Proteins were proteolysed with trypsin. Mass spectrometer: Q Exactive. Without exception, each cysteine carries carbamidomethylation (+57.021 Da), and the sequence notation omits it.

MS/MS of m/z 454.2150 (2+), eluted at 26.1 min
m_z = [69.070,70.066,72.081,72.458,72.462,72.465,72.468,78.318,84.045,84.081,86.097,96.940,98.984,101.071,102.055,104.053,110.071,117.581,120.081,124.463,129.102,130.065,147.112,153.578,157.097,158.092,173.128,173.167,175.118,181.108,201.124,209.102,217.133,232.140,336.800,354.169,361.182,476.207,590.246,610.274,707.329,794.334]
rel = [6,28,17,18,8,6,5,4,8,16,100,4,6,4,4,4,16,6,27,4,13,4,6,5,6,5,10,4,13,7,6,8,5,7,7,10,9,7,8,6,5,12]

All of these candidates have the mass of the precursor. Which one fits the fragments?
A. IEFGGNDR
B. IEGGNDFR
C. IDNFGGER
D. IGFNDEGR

Answer: D (IGFNDEGR). b and y ions with a match: 2 for A, 2 for B, 3 for C and 6 for D.

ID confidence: confident, 99%
Annotated peaks: 84.045 Imm-E-H2O; 86.097 Imm-L/I; 102.055 Imm-E; 120.081 Imm-F; 158.092 y1-NH3; 175.118 y1; 232.140 y2; 361.182 y3; 476.207 y4; 590.246 y5; 794.334 y7